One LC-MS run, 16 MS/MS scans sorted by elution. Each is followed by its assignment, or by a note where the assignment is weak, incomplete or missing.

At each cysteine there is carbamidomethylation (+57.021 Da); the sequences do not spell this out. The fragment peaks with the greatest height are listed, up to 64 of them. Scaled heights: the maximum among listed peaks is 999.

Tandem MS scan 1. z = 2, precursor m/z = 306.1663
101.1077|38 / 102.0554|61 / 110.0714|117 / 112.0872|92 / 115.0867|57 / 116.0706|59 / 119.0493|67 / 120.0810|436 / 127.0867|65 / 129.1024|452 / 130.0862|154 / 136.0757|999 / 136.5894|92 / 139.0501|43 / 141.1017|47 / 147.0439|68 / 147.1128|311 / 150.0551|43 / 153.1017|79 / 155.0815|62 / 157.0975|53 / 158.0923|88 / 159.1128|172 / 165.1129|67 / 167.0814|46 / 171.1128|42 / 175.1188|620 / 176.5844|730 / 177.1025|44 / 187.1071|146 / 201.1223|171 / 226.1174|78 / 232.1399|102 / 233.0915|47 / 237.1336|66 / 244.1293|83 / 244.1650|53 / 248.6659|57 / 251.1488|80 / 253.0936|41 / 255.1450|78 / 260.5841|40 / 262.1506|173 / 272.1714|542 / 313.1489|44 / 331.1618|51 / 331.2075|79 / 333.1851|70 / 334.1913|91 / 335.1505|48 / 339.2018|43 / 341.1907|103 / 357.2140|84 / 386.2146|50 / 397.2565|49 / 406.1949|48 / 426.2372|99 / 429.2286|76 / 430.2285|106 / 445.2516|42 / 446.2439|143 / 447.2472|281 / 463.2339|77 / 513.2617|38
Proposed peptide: unassigned

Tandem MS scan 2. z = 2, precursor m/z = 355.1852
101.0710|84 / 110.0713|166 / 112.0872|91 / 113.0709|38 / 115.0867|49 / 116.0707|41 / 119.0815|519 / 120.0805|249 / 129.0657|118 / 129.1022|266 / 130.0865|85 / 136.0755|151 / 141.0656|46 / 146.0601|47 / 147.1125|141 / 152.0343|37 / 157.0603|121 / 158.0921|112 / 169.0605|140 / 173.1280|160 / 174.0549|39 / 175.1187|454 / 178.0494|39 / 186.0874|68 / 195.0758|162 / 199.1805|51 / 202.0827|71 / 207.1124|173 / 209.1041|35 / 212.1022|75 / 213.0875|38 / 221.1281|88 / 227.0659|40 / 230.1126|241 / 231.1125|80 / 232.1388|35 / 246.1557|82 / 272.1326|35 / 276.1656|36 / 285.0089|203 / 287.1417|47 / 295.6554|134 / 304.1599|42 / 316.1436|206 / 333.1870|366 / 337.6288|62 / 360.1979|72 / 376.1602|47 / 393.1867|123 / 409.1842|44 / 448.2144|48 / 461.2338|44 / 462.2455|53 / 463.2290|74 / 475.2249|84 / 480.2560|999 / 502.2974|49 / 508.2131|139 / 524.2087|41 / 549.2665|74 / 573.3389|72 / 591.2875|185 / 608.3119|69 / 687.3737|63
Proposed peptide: SAAFTGR, 0.25
Identified fragments: 175.1187: y1, 232.1388: y2, 333.1870: y3, 480.2560: y4, 230.1126: b3, 158.0921: y1-NH3, 462.2455: y4-H2O, 463.2290: y4-NH3, 141.0656: b2-H2O, 212.1022: b3-H2O, 112.0872: imm R-NH3, 120.0805: imm F

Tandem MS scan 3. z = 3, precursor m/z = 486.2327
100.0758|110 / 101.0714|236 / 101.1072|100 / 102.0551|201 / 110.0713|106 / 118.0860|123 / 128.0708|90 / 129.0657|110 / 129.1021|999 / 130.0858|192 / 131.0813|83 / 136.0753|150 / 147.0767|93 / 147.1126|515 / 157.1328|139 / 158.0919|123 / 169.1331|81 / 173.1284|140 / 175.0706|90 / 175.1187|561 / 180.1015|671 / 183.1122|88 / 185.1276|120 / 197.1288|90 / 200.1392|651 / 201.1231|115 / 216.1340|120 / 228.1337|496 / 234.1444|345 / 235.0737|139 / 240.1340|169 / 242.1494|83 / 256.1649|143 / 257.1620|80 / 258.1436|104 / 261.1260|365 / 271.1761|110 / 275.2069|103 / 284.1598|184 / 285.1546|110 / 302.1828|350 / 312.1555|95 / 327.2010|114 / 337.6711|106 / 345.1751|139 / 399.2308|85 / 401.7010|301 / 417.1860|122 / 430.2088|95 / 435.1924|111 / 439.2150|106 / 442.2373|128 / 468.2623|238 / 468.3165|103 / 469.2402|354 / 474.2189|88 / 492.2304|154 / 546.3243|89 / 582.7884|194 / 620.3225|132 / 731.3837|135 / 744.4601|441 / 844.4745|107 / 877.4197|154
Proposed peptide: unknown

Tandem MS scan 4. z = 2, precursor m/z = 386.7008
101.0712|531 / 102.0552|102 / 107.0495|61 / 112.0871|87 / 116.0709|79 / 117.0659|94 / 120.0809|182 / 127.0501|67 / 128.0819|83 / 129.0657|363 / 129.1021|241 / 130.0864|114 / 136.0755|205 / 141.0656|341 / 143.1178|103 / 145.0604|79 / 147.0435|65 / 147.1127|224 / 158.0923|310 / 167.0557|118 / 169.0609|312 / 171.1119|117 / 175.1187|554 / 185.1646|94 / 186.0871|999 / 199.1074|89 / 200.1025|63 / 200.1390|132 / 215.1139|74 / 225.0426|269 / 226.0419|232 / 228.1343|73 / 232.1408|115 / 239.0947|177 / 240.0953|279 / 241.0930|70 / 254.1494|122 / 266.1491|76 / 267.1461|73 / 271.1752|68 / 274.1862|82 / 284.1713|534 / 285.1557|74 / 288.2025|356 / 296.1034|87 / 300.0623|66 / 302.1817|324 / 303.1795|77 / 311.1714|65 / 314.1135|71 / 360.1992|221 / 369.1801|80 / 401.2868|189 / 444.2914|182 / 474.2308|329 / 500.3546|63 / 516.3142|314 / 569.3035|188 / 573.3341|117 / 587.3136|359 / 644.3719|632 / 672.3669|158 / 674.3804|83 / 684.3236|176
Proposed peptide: no confident match

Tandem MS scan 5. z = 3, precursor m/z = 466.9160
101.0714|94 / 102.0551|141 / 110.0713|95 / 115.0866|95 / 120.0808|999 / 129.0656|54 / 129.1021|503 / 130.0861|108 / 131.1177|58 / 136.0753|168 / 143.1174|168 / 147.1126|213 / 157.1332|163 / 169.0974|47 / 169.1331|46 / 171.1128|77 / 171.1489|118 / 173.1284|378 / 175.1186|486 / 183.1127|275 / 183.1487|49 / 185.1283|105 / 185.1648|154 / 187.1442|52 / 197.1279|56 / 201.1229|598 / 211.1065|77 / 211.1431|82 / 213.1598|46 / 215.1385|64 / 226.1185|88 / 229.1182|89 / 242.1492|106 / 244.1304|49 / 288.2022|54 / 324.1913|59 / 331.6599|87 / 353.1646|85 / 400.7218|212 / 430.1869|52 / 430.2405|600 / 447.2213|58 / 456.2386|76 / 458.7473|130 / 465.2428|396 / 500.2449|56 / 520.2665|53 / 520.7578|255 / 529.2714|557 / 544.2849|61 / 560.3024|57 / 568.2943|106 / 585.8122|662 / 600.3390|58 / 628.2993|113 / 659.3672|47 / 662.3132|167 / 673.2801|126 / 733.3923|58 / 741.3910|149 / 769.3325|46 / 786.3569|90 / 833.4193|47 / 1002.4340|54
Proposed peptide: EVLQEVRDPASR, 0.95
Bond coverage: 6 of 11
Source protein: Uncharacterized protein (AXG93_4368s1110, A0A176VZJ3)
Residues the ladder does not order: E1-V2, V6-D8, P9-S11
Identified fragments: 175.1186: y1, 430.2405: y4, 400.7218: y7++, 465.2428: y8++, 529.2714: y9++, 585.8122: y10++, 229.1182: b2, 456.2386: y8-H2O++, 520.2665: y9-H2O++, 520.7578: y9-NH3++, 211.1065: b2-H2O, 324.1913: b3-H2O, 102.0551: a1, 201.1229: a2, 169.0974: int(PA), 185.1648: int(VL-CO), 213.1598: int(VL), 242.1492: int(LQ), 500.2449: int(EVRD), 101.0714: imm Q

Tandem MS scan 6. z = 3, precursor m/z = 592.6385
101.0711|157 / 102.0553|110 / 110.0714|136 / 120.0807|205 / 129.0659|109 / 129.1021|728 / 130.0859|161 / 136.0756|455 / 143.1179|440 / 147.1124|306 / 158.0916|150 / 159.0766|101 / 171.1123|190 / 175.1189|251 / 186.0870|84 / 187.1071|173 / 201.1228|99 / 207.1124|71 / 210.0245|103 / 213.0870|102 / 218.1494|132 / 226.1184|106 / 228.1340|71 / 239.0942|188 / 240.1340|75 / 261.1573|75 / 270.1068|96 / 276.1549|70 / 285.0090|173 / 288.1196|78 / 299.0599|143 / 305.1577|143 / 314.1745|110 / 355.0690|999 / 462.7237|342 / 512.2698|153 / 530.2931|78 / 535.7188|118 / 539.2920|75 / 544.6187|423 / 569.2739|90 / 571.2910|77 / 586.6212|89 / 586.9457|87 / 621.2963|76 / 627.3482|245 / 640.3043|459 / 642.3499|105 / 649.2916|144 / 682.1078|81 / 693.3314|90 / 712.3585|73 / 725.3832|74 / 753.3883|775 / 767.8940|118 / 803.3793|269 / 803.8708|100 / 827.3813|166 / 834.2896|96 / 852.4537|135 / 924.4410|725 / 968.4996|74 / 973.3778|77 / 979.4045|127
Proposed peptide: KGGNPDAIVPDGEHLEK, 0.95
Bond coverage: 7 of 16
Residues the ladder does not order: K1-A7, G12-L15
Identified fragments: 147.1124: y1, 276.1549: y2, 712.3585: y6, 827.3813: y7, 924.4410: y8, 462.7237: y8++, 640.3043: b7, 753.3883: b8, 852.4537: b9, 129.1021: y1-H2O, 130.0859: y1-NH3, 226.1184: b3-NH3, 270.1068: int(PDG), 649.2916: int(PDGEHL), 102.0553: imm E, 110.0714: imm H

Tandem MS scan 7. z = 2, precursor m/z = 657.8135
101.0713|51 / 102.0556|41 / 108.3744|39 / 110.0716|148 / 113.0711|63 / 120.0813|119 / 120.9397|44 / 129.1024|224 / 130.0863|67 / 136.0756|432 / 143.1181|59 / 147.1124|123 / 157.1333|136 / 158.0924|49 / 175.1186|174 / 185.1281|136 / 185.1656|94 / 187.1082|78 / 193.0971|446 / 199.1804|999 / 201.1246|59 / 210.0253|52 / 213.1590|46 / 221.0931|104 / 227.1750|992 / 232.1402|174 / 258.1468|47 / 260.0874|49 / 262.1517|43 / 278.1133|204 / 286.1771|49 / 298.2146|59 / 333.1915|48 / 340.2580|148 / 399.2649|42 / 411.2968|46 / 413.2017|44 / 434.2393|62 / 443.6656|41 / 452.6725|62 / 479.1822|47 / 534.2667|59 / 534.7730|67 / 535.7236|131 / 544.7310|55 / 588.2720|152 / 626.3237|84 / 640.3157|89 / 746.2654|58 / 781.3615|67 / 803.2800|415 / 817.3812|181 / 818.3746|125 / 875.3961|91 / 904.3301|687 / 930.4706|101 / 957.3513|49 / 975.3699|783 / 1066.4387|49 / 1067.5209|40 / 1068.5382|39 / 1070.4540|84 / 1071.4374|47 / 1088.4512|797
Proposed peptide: no peptide assigned

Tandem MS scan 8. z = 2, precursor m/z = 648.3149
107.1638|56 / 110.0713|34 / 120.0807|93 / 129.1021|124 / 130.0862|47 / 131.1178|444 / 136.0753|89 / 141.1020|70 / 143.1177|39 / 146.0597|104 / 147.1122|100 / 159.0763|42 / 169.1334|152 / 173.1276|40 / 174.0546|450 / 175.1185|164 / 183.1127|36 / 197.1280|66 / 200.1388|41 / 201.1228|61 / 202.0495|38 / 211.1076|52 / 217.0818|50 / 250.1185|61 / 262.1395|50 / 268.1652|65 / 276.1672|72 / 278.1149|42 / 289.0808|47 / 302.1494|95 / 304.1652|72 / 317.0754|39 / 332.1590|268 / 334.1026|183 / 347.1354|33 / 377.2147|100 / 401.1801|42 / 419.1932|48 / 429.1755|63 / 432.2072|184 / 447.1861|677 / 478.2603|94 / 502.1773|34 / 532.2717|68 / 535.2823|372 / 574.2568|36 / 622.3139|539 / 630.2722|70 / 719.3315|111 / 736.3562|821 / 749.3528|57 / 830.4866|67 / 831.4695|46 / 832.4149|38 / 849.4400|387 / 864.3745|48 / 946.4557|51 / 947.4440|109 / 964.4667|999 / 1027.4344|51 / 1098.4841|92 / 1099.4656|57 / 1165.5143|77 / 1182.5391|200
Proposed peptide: unidentified

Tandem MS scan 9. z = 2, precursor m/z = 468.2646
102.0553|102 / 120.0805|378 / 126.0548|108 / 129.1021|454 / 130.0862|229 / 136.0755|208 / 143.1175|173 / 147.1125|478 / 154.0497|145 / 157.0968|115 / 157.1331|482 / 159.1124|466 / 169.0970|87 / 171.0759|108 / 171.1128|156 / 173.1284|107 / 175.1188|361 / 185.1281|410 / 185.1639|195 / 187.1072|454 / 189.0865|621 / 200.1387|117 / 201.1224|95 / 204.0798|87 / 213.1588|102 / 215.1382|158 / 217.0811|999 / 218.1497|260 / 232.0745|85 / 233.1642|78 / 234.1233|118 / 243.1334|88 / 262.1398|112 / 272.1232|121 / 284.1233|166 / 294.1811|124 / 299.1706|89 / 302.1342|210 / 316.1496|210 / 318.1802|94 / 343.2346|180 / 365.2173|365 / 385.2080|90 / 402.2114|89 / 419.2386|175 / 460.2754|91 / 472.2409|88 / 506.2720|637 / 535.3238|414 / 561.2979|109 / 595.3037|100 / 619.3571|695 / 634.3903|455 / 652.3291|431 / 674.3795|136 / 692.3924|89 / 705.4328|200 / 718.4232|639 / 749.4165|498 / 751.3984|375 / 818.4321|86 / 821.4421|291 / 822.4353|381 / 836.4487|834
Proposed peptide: LAVGGYLDK, 0.95
Bond coverage: 7 of 8
Residues the ladder does not order: G5-Y6
Identified fragments: 147.1125: y1, 262.1398: y2, 595.3037: y5, 652.3291: y6, 751.3984: y7, 822.4353: y8, 185.1281: b2, 561.2979: b6, 674.3795: b7, 129.1021: y1-H2O, 130.0862: y1-NH3, 157.1331: a2, 136.0755: imm Y
Further peaks fit a co-eluting peptide: VSDVGLFAK/2 at m/z 468.26, with 187.1072: b2, 218.1497: y2, 302.1342: b3, 365.2173: y3, 535.3238: y5, 634.3903: y6, 749.4165: y7, 836.4487: y8

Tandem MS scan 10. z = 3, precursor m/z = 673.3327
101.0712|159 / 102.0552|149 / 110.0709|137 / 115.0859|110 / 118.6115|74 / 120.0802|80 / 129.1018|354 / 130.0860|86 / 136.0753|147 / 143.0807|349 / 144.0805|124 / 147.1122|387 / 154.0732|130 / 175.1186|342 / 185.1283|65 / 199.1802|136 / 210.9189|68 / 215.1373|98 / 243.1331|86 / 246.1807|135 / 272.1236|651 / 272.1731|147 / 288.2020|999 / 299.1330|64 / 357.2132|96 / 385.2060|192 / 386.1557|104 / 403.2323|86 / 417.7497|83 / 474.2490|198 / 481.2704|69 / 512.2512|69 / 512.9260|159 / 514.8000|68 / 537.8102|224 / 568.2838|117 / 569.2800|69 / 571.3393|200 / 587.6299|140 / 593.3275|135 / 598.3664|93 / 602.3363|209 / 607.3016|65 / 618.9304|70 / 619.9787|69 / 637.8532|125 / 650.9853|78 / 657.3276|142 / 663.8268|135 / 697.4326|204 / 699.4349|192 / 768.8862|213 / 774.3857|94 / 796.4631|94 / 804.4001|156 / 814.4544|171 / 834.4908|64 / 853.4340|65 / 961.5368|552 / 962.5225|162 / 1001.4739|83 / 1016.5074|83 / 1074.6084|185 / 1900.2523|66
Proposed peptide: unassigned

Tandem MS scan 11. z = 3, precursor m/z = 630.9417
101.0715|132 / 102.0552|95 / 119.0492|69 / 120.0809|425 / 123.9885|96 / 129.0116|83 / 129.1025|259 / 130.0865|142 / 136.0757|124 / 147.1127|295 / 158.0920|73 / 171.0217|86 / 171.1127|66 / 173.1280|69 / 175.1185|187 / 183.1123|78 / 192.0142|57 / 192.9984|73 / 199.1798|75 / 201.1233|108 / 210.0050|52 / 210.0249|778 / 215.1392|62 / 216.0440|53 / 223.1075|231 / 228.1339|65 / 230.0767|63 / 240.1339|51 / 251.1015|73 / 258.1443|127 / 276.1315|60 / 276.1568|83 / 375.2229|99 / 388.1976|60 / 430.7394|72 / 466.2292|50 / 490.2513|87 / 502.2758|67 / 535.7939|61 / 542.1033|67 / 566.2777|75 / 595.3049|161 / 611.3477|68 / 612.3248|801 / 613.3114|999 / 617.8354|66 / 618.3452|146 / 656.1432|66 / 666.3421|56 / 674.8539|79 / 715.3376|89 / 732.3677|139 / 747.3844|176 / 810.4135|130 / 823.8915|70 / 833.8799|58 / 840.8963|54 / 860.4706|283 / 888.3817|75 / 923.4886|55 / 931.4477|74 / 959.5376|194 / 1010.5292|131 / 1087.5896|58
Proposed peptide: none found

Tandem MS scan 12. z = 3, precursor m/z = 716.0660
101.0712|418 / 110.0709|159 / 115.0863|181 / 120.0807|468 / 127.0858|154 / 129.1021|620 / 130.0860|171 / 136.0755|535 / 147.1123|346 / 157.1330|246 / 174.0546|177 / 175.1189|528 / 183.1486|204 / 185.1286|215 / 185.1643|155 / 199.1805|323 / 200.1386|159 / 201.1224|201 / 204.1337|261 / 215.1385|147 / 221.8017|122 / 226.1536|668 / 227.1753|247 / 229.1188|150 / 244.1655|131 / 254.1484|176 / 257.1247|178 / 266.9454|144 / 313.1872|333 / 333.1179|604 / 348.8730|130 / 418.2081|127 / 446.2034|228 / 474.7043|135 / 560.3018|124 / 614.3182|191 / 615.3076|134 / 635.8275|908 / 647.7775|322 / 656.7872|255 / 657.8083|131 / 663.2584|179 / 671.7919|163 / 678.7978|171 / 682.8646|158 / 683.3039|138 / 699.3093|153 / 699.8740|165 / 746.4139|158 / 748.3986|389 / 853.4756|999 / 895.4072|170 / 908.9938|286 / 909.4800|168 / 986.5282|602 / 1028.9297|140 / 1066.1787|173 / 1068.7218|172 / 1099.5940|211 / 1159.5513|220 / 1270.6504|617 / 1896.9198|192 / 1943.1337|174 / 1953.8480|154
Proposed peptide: IAQQPLPKPPQAMNLSVASR, 0.90
Bond coverage: 8 of 19
Residues the ladder does not order: I1-A2, P5-L6, P9-M13, N14-S19
Identified fragments: 175.1189: y1, 746.4139: y7, 1270.6504: y12, 635.8275: y12++, 699.8740: y13++, 748.3986: y14++, 853.4756: y16++, 185.1286: b2, 313.1872: b3, 986.5282: b19++, 908.9938: y17-NH3++, 157.1330: a2, 446.2034: int(MNLS), 101.0712: imm Q

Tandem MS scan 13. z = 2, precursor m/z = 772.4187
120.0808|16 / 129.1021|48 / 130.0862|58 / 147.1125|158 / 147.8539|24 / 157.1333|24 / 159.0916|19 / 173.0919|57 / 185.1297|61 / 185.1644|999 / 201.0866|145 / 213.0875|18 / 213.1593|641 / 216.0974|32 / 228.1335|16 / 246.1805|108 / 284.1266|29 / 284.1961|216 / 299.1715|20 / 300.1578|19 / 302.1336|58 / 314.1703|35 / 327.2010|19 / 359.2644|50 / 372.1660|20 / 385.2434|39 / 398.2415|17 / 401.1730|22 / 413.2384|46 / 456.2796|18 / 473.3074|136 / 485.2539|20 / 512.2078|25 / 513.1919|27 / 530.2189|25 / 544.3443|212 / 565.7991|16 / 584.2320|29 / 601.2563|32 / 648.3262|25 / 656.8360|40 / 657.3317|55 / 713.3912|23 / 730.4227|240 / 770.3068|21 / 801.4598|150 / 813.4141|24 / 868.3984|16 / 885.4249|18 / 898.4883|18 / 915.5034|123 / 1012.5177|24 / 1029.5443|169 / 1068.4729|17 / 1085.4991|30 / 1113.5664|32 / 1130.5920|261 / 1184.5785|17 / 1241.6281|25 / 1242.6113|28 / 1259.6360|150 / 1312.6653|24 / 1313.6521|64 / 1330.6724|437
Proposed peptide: not identified

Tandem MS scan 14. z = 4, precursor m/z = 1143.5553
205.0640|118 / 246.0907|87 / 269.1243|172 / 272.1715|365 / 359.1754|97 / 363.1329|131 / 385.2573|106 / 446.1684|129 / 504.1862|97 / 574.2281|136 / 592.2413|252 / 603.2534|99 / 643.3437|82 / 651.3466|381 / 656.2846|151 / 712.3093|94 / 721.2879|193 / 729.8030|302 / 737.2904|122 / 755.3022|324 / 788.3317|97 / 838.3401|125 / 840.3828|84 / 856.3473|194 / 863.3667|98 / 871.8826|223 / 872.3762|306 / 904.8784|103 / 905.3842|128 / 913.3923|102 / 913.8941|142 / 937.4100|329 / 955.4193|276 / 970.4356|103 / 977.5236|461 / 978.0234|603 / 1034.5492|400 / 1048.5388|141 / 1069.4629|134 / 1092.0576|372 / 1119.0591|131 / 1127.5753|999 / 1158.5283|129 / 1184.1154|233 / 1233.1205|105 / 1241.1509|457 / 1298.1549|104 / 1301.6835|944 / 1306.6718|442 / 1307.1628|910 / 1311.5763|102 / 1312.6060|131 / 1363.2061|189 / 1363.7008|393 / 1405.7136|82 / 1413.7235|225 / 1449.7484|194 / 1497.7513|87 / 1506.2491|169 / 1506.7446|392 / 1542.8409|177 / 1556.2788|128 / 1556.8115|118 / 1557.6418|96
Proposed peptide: none found

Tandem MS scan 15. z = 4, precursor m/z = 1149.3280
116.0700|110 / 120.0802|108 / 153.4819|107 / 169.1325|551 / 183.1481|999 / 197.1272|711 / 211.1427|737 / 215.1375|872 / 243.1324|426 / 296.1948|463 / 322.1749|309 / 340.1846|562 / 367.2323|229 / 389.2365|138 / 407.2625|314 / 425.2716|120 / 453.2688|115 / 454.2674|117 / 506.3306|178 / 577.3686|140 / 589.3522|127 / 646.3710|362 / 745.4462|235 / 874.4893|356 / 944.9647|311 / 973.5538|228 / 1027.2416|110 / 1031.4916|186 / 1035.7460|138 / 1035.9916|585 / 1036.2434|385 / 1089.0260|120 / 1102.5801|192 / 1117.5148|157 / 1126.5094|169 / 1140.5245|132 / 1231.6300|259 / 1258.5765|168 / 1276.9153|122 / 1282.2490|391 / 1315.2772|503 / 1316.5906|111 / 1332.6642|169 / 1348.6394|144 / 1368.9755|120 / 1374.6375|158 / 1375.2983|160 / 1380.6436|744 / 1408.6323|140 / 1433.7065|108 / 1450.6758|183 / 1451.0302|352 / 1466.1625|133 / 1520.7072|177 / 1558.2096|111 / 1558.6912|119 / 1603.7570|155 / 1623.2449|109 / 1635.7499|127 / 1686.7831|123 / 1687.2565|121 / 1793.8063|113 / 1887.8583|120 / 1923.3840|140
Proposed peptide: not identified

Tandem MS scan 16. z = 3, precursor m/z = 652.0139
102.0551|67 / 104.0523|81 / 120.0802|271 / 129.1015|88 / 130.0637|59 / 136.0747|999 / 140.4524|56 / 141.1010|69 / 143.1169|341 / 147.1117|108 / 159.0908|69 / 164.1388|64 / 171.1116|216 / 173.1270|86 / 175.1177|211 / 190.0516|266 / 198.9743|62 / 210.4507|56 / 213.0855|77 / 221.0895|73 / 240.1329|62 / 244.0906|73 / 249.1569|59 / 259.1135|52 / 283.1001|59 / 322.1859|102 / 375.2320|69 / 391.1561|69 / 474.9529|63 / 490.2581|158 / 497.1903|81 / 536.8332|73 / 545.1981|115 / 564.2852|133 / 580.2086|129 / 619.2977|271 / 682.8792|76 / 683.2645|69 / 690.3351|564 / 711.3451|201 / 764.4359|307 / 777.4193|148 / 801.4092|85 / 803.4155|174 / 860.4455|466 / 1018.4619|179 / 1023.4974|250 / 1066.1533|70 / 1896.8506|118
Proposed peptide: AVYNLGTVLYGLAEDTVR, 0.99
Bond coverage: 9 of 17
Residues the ladder does not order: A1-V2, Y3-L9, T16-V17
Identified fragments: 175.1177: y1, 375.2320: y3, 490.2581: y4, 619.2977: y5, 690.3351: y6, 803.4155: y7, 860.4455: y8, 1023.4974: y9, 171.1116: b2, 801.4092: b8-NH3, 143.1169: a2, 221.0895: int(YG), 102.0551: imm E, 136.0747: imm Y

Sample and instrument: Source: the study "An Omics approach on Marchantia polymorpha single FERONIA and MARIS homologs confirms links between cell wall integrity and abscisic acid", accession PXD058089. Biological source: Marchantia polymorpha. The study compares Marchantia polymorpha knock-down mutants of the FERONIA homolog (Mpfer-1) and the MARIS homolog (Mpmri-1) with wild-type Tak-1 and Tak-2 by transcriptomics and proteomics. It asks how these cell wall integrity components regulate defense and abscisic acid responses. Sample details: run type: fraction series; material: thallus with rhizoids; pooled conditions: Tak-1, Tak-2, Mpfer-1, Mpmri-1; extract: strong cation exchange fractionation; fraction: SCX fraction 7. The proteins had been digested by trypsin. Measured on Q Exactive Plus (HCD).